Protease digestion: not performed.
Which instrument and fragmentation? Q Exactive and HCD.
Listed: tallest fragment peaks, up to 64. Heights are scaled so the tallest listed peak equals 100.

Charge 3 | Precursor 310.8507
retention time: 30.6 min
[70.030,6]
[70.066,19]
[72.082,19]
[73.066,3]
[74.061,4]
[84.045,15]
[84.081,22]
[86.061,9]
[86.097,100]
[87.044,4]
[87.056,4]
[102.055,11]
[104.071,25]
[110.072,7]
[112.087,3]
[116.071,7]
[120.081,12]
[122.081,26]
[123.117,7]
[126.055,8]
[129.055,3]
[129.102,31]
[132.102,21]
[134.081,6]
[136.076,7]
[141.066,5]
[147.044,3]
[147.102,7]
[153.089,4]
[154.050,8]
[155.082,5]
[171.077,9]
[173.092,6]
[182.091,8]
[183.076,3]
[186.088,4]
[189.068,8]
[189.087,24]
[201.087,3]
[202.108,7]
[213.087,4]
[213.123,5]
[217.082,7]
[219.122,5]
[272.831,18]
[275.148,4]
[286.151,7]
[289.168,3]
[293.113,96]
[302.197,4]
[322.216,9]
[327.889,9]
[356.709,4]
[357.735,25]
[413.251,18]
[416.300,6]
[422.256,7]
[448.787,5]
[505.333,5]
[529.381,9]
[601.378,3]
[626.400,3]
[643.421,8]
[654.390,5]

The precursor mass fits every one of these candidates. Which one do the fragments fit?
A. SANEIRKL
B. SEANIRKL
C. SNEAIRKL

It is B, SEANIRKL.

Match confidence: 0.99
Fragment assignments:
  84.05 immonium E-H2O
  84.08 immonium K-NH3
  86.10 immonium L/I
  87.06 immonium N
  102.06 immonium E
  112.09 immonium R-NH3
  132.10 y1
  189.09 a2
  217.08 b2
  322.22 y5++
  357.74 y6++
  413.25 y7-H2O++
  416.30 y3
  422.26 y7++
  529.38 y4
  626.40 y5-NH3
  643.42 y5